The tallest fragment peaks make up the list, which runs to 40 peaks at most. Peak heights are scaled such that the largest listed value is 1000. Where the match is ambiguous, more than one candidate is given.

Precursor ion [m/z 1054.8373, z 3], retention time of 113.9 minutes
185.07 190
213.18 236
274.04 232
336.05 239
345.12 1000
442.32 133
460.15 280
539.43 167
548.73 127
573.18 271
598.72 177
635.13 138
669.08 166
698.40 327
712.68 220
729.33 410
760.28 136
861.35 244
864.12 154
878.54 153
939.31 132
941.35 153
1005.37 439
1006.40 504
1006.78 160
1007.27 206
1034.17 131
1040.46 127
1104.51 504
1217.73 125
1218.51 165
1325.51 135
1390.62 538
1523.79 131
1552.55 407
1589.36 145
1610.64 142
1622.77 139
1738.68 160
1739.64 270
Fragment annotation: 345.12 is y3 +PTK | 460.15 is y4 +D | 573.18 is y5 +L | 729.33 is y7 +GV | 1005.37 is y9 +EM(ox) | 1104.51 is y10 +V | 1552.55 is y14 | 1738.68 is y16 +GE | 941.35 is y27+++ | 213.18 is b2 +VI | 698.40 is b7 | 861.35 is b8 +Y | 598.72 is b11++ +GYN | 712.68 is b14++ +AAS | 1610.64 is b16 +GE | 878.54 is b17-H2O++ | 185.07 is a2 | 1217.73 is b23++ or y11
Suggested sequence: VIEGKGNYGYNAASGEYGDLVEM(ox)GVLDPTK
Certainty: 90%
PTMs: oxidation on M23
Chemical formula: C138H212N34O49S
Calculated monoisotopic mass: 3161.4863 Da
Precursor error: +1.2 ppm
Share of listed intensity explained: 56%
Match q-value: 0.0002
Protein match: Chaperonin GroEL (groEL, Q0KDR7)
Position in protein: 469-498

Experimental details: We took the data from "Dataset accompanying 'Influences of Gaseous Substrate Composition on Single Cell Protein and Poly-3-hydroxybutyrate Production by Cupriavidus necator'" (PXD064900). The sample was obtained from Cupriavidus necator H16. Recorded for this sample: strain: H16 (ATCC 17699); material: cell pellet; medium: defined minimal medium DSM 55 modified. Enzyme: trypsin. The data come from Orbitrap Fusion Lumos. Fragment masses are of low resolution, good to about 0.5 m/z.